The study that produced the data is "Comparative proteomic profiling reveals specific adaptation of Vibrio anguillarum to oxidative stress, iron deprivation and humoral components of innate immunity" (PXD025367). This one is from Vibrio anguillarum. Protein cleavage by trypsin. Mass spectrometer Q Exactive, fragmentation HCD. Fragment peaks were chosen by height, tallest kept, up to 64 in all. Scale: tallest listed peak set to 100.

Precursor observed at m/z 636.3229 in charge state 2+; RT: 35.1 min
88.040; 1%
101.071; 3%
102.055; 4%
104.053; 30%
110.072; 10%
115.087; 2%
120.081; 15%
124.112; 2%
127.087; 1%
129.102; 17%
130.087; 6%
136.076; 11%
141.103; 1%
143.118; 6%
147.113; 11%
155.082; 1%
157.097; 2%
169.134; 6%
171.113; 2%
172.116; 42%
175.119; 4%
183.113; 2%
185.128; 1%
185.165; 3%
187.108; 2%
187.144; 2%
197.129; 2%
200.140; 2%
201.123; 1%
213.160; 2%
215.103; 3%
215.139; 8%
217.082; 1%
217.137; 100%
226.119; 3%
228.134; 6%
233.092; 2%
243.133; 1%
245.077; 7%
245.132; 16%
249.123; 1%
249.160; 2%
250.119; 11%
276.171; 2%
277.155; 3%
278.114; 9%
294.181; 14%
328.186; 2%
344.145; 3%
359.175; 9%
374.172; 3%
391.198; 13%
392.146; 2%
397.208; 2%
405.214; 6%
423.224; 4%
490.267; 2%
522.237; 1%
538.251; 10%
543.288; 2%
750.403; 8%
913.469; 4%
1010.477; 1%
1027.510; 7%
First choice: MINYLVDEFK
Confidence: very high, 99%
Modifications: none | Formula: C59H90N12O17S | Error: +3.5 ppm | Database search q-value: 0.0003 | Protein's organism: Vibrio anguillarum | Neutral mass: 1270.631 Da | Stretches of unproven order: M1-I2, L5-V6
Peak labels:
imm(D) 88.040
imm(E) 102.055
imm(M) 104.053
imm(F) 120.081
y1-H2O 129.102
y1-NH3 130.087
imm(Y) 136.076
y1 147.113
internal LV-CO 185.165
internal VD-CO 187.108
internal IN-CO 200.140
internal LV 213.160
internal VD 215.103
internal DE-CO 217.082
a2 217.137
internal IN 228.134
internal DE 245.077
b2 245.132
internal NY-CO 250.119
y2-H2O 276.171
y2-NH3 277.155
internal NY 278.114
y2 294.181
internal LVD 328.186
internal VDE 344.145
b3 359.175
internal INY 391.198
internal DEF 392.146
y3-H2O 405.214
y3 423.224
internal NYLV 490.267
b4 522.237
y4 538.251
y6 750.403
y7 913.469
y8-NH3 1010.477
y8 1027.510